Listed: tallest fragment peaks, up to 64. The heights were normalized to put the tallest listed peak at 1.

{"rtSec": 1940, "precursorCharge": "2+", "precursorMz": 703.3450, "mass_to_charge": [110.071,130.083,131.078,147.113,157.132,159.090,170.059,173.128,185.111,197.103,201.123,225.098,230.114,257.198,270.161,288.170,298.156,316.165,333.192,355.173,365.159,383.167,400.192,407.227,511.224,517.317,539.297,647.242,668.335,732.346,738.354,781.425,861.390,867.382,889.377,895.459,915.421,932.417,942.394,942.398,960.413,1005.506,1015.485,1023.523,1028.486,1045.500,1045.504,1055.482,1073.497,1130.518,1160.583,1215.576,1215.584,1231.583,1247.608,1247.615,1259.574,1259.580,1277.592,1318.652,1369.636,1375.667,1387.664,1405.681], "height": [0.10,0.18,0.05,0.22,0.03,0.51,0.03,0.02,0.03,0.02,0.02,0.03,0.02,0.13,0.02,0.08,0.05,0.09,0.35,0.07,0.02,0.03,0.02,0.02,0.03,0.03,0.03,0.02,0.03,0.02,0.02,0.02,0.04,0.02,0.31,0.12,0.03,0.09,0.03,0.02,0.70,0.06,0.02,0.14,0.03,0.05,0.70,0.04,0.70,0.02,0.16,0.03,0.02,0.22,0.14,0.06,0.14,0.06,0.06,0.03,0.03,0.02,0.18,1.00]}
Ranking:
- SASHQNIEAIWK with a sodium ion in place of a proton (+21.982 Da); the site is not settled | high, 90%
Neutral mass: 1404.675 Da
Assignments: 110.071 (imm(H)) | 147.113 (y1) | 159.090 (imm(W)) | 197.103 (SH-CO internal) | 225.098 (SH internal) | 316.165 (y2-NH3) | 333.192 (y2) | 355.173 (a4) | 365.159 (b4-H2O) | 383.167 (b4) | 511.224 (b5) | 517.317 (y4) | 668.335 (y5) | 738.354 (b7) | 781.425 (y6) | 889.377 (b8) | 895.459 (y7) | 932.417 (a9) | 942.398 (b9-H2O) | 960.413 (b9) | 1005.506 (y8-H2O) | 1023.523 (y8) | 1045.504 (a10) | 1055.482 (b10-H2O) | 1073.497 (b10) | 1160.583 (y9) | 1231.583 (a11) | 1247.615 (y10) | 1259.580 (b11) | 1318.652 (y11) | 1405.681 (precursor)

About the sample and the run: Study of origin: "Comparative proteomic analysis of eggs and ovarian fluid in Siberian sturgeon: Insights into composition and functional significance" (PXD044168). Source species: Acipenser baerii. Egg proteins extracted in urea/CHAPS lysis buffer; FASP digestion with TCEP/MMTS and trypsin; Evosep One 88 min gradient on C18 AQ column; Orbitrap Exploris 480 data-dependent acquisition, top 40, HCD NCE 30%. Peptides were produced with trypsin as the protease. The experiment used Orbitrap Exploris 480 as its mass spectrometer.